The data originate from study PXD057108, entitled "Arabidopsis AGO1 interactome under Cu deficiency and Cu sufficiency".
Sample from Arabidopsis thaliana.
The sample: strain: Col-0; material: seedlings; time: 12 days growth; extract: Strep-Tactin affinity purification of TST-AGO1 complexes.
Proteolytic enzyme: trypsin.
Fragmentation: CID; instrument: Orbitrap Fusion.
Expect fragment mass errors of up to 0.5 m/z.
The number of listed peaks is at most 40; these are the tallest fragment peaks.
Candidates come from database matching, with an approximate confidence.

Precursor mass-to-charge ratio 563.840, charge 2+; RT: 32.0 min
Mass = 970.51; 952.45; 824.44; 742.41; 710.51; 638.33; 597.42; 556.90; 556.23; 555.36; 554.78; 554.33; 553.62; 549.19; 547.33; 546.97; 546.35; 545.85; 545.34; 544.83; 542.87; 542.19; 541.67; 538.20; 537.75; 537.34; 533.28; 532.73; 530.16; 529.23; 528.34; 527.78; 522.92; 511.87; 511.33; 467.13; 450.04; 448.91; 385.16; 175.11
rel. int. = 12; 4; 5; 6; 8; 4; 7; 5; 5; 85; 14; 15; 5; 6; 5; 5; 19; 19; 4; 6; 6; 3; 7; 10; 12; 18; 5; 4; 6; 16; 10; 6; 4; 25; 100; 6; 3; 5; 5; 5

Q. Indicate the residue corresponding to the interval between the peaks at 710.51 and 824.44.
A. Gap: 113.93 | Match: asparagine (N) | Residue mass: 114.04

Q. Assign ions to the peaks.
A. 175.11 [y1] | 742.41 [y6] | 970.51 [y8] | 385.16 [b3] | 597.42 [b5] | 710.51 [b6] | 824.44 [b7] | 467.13 [b4-NH3] | 554.78 [parent-H2O^2]

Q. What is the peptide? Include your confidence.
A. RVEVILNQR
Chance of being right: 99%

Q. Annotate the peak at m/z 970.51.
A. m/z 970.51 is labelled y8, which refers to the last 8 residues (VEVILNQR), charge 1+.

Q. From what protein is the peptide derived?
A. (thale cress) hypothetical protein (AT9943_LOCUS12701, A0A7G2EQ42), residues 191 to 199; the same sequence is also encoded elsewhere (other genes: 3).

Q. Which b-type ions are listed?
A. b3, b5, b6 and b7.